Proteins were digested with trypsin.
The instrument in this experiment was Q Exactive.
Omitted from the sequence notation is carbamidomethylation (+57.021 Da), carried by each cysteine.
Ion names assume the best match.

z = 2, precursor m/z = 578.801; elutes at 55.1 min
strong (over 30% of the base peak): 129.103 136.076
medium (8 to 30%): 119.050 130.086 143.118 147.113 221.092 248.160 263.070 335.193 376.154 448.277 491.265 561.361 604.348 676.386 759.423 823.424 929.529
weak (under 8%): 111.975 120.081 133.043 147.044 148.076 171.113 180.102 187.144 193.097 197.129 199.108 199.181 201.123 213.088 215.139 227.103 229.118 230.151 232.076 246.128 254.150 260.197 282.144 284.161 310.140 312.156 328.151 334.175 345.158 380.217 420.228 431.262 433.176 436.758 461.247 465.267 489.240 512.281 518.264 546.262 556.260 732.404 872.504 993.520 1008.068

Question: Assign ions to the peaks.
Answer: 147.113: y1 | 248.160: y2 | 335.193: y3 | 448.277: y4 | 561.361: y5 | 676.386: y6 | 823.424: y7 | 993.520: y9 | 221.092: b2 | 334.175: b3 | 129.103: y1-H2O | 130.086: y1-NH3 | 230.151: y2-H2O | 759.423: y7-CH4SO | 872.504: y8-CH4SO | 929.529: y9-CH4SO | 193.097: a2 | 143.118: int. GL-CO | 171.113: int. GL | 201.123: int. LS | 229.118: int. DL | 263.070: int. M[Oxidation]D | 376.154: int. LM[Oxidation]D | 433.176: int. GLM[Oxidation]D | 489.240: int. LM[Oxidation]DL | 136.076: Imm-Y

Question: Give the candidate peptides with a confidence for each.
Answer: YGLM[Oxidation]DLLSTK
Conf.: high, 99%

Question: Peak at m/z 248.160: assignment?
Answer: Ion: y2. m/z: 248.160. Corresponds to the last 2 residues (TK), charge 1+.

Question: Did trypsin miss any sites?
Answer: None.

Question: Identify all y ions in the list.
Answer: y1, y2, y3, y4, y5, y6, y7 and y9.